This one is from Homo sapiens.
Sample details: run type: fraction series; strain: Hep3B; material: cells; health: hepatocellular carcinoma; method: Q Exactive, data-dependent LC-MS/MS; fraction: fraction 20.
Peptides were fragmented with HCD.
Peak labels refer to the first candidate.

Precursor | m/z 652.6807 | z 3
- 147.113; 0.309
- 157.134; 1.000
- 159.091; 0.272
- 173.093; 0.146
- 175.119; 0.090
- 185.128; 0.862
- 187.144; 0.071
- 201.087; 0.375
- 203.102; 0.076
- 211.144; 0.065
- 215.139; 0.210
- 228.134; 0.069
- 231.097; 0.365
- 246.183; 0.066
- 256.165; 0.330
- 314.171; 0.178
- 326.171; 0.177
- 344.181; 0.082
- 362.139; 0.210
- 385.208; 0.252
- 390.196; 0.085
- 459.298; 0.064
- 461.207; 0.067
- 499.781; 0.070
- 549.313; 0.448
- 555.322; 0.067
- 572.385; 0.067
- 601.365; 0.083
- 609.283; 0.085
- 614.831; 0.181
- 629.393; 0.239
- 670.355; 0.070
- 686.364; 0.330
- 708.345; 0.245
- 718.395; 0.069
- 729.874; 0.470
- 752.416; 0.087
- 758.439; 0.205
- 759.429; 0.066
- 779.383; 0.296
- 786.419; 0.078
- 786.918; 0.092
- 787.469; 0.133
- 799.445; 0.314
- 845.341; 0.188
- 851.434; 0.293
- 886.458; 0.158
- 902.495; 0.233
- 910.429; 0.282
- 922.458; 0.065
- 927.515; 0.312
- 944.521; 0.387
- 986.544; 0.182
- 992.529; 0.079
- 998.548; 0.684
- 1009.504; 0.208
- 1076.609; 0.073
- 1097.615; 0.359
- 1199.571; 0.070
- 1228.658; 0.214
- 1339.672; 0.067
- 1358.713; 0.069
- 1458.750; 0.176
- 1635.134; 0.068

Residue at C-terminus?
That is lysine (K).

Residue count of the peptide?
It contains 18 residues.

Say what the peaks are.
y1 147.113
a2 157.134
internal AE-CO 173.093
b2 185.128
internal IT-CO 187.144
internal AE 201.087
internal TE-CO 203.102
internal IT 215.139
internal TE 231.097
b3 256.165
internal LAE 314.171
internal EIT-H2O 326.171
internal EIT 344.181
internal TEM 362.139
b4 385.208
internal TEMV 461.207
y9++ 499.781
y5 549.313
y11++ 614.831
y12-H2O++ 670.355
y6 686.364
y13++ 729.874
y14++ 786.419
y14++ 13C 786.918
y7 799.445
y16++ 886.458
y8 927.515
y9 998.548
y10 1097.615
y11 1228.658
y12-H2O 1339.672
y13 1458.750

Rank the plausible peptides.
ALAEITEMVAQLHGTMIK
Conf.: very high, 99%
Other possibilities: nothing close